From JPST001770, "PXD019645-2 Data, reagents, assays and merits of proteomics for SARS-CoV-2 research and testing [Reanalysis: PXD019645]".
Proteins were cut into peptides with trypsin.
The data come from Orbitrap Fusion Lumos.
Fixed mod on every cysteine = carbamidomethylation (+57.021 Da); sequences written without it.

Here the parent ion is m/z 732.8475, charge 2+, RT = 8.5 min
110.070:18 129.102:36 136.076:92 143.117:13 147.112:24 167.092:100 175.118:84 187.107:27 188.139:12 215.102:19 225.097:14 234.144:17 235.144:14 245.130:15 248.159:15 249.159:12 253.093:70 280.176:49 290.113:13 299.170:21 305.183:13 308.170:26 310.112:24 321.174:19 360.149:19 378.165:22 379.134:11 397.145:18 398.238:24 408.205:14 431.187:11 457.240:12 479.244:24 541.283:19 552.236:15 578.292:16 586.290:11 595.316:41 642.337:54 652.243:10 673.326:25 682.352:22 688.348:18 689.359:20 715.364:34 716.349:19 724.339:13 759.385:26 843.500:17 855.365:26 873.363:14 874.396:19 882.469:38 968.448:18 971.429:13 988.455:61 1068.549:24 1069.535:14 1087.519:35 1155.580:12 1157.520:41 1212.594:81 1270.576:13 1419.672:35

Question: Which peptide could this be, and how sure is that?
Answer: DHGSWSLSPPPER
Est. probability: 99%
Other possibilities: none

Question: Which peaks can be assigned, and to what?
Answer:
* 110.07 = Imm-H
* 175.12 = y(1)
* 225.10 = a(2)
* 253.09 = b(2)
* 310.11 = b(3)
* 379.13 = b(4)-H2O
* 397.15 = b(4)
* 578.29 = y(10)^2
* 595.32 = y(5)
* 652.24 = b(6)-H2O
* 682.35 = y(6)
* 724.34 = parent-NH3^2
* 882.47 = y(8)
* 1068.55 = y(9)
* 1155.58 = y(10)
* 1212.59 = y(11)

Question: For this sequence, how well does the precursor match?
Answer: The mass error is +0.8 ppm, as the calculated m/z is 732.8469.